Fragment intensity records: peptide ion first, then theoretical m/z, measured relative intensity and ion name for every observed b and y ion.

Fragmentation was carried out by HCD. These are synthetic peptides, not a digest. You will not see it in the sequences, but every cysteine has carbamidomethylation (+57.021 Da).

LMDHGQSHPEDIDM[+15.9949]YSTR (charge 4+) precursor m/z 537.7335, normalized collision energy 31
(175.119,15) [y1] (182.103,2) [y3^2+] (245.132,5) [b2] (263.635,5) [y4^2+] (276.167,21) [y2]
(337.152,6) [y5^2+] (360.159,3) [b3] (363.199,100) [y3] (394.666,2) [y6^2+] (416.509,4) [b11^3+]
(453.698,8) [b8^2+] (454.203,3) [b12^3+] (492.546,2) [b13^3+] (497.218,5) [b4] (526.262,83) [y4]
(532.232,2) [y13^3+] (541.557,2) [b14^3+] (554.239,2) [b5] (566.746,6) [b10^2+] (621.769,1) [y10^2+]
(624.259,72) [b11^2+] (635.267,2) [y16^3+] (658.605,1) [b17^3+] (673.297,8) [y5] (678.948,1) [y17^3+]
(680.801,24) [b12^2+] (682.298,8) [b6] (690.298,2) [y11^2+] (738.315,90) [b13^2+] (769.330,5) [b7]
(788.324,3) [y6] (811.832,15) [b14^2+] (906.389,15) [b8]

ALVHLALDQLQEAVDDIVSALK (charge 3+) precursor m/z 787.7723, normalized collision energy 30
(147.113,9) [y1] (185.128,7) [b2] (260.197,10) [y2] (331.234,9) [y3] (417.248,16) [b8^2+]
(418.266,34) [y4] (421.256,13) [b4] (481.277,28) [b9^2+] (517.334,21) [y5] (534.340,22) [b5]
(537.819,16) [b10^2+] (601.848,11) [b11^2+] (605.377,37) [b6] (630.419,13) [y6] (666.370,27) [b12^2+]
(701.888,4) [b13^2+] (718.461,33) [b7] (745.445,20) [y7] (833.488,37) [b8] (860.472,74) [y8]
(959.541,59) [y9] (961.547,100) [b9] (1030.578,51) [y10] (1074.631,47) [b10] (1159.620,43) [y11]
(1202.689,8) [b11] (1287.679,13) [y12] (1402.769,4) [b13]

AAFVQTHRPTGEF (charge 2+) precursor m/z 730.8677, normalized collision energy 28
(143.081,6) [b2] (166.086,3) [y1] (290.150,100) [b3] (352.150,2) [y3] (389.218,30) [b4]
(422.209,1) [y7^2+] (453.198,3) [y4] (456.246,3) [b8^2+] (472.733,2) [y8^2+] (517.277,9) [b5]
(536.762,20) [y9^2+] (550.251,56) [y5] (555.296,16) [b10^2+] (583.807,8) [b11^2+] (586.296,57) [y10^2+]
(618.325,9) [b6] (648.328,72) [b12^2+] (659.831,82) [y11^2+] (695.349,20) [y12^2+] (706.352,50) [y6]
(755.383,14) [b7] (843.411,52) [y7] (911.485,53) [b8] (944.458,74) [y8] (1072.517,80) [y9]
(1171.585,23) [y10] (1318.654,5) [y11]

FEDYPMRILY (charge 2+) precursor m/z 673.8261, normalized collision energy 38
(182.081,11) [y1] (277.118,34) [b2] (295.165,4) [y2] (392.145,37) [b3] (396.725,4) [y6^2+]
(470.205,2) [b7^2+] (564.350,4) [y4] (695.391,8) [y5] (792.444,100) [y6] (939.403,9) [b7]
(955.507,51) [y7] (1052.487,4) [b8] (1070.534,32) [y8] (1199.577,7) [y9]

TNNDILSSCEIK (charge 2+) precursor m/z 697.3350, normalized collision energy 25
(147.113,11) [y1] (216.098,46) [b2] (260.197,7) [y2] (330.141,8) [b3] (389.239,3) [y3]
(445.168,45) [b4] (549.270,8) [y4] (558.252,21) [b5] (589.790,2) [y10^2+] (636.302,27) [y5]
(646.811,3) [y11^2+] (671.336,8) [b6] (723.334,81) [y6] (758.368,2) [b7] (836.418,100) [y7]
(949.502,26) [y8] (1064.529,18) [y9] (1178.572,30) [y10] (1247.557,1) [b11]